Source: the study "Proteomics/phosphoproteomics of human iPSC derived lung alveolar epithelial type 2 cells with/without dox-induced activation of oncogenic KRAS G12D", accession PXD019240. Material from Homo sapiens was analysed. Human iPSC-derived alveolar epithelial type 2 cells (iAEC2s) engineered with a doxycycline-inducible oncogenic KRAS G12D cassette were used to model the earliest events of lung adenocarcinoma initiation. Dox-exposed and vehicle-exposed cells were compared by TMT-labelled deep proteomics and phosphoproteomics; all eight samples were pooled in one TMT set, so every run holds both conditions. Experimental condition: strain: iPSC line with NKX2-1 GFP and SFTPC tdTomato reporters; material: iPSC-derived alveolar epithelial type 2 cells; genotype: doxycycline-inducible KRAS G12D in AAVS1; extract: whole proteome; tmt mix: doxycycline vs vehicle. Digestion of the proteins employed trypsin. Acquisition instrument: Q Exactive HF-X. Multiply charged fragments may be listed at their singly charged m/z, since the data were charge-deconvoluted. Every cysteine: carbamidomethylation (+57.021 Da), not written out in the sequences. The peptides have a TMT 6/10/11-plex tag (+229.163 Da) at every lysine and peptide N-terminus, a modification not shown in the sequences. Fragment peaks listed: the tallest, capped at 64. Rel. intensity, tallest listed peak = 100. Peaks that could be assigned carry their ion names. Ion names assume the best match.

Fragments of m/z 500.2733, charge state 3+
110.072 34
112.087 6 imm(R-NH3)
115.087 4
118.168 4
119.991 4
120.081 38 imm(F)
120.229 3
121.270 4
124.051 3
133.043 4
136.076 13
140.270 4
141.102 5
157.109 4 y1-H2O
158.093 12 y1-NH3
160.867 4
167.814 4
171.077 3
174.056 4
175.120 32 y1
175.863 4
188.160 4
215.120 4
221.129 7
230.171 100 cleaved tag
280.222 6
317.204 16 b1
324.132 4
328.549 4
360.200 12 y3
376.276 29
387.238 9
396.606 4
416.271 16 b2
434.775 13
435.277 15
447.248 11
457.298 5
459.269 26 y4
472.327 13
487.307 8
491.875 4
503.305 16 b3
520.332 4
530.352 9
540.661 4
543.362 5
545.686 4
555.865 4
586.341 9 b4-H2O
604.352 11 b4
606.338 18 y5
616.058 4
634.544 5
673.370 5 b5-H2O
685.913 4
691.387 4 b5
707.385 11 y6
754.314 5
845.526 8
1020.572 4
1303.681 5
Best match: SVSTSTTFVQGR
How sure: 0.99
Modified residues: only the fixed ones; Chemical formula: C61[13C]4H108N17[15N]O22; Theoretical neutral mass: 1497.7990 Da; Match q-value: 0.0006; Protein's organism: Homo sapiens; Neutral mass: 1497.798 Da; Residues the ladder does not order: Q10-G11